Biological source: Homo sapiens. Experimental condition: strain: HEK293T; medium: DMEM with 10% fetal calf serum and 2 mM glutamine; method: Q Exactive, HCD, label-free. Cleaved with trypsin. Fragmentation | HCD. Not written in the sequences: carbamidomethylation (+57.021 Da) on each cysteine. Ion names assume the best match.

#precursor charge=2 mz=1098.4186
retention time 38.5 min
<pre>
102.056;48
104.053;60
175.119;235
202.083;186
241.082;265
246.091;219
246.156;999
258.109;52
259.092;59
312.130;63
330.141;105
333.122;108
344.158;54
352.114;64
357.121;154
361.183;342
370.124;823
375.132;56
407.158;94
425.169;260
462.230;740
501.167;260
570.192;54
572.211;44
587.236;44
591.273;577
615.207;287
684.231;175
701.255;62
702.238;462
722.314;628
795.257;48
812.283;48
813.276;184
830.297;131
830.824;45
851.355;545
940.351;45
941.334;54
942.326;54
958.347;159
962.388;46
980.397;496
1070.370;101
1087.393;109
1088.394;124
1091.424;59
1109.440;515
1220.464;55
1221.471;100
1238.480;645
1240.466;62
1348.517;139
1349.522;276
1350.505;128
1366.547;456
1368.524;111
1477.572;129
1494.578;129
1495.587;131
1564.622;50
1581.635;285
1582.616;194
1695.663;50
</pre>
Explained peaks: 102.06 -> E immonium; 104.05 -> M immonium; 175.12 -> y1; 202.08 -> internal NS; 241.08 -> b2; 246.09 -> internal MN; 246.16 -> y2; 258.11 -> internal QE; 259.09 -> internal EE; 312.13 -> internal NSQ-H2O; 330.14 -> internal NSQ; 333.12 -> internal MNS; 344.16 -> y3-NH3; 352.11 -> b3-H2O; 357.12 -> internal EMN-H2O; 361.18 -> y3; 370.12 -> b3; 375.13 -> internal EMN; 462.23 -> y4; 501.17 -> b4; 591.27 -> y5; 615.21 -> b5; 684.23 -> b6-H2O; 702.24 -> b6; 722.31 -> y6; 812.28 -> b7-H2O; 813.28 -> b7-NH3; 830.30 -> b7; 851.36 -> y7; 940.35 -> b8-H2O; 941.33 -> b8-NH3; 958.35 -> b8; 962.39 -> y8-H2O; 980.40 -> y8; 1070.37 -> b9-NH3; 1087.39 -> b9; 1088.39 -> b9 iso1; 1091.42 -> y9-H2O; 1109.44 -> y9; 1220.46 -> y10-H2O; 1238.48 -> y10; 1348.52 -> y11-H2O; 1349.52 -> y11-NH3; 1366.55 -> y11; 1477.57 -> y12-NH3; 1581.64 -> y13; 1695.66 -> y14
Shortlist:
1) (-17.03)-QEEMNSQQEEEEMETDAR: very high
PTMs: cyclisation to pyroglutamate on the N-terminus | Elemental formula: C84H130N24O41S2 | Monoisotopic mass: 2194.8267 Da | Backbone bonds with an ion: 16 of 17 | Source protein: Splicing factor 3B subunit 2 (SF3B2, Q13435) | Location: 284-301 | Order not fixed by the main ion series: Q1-E2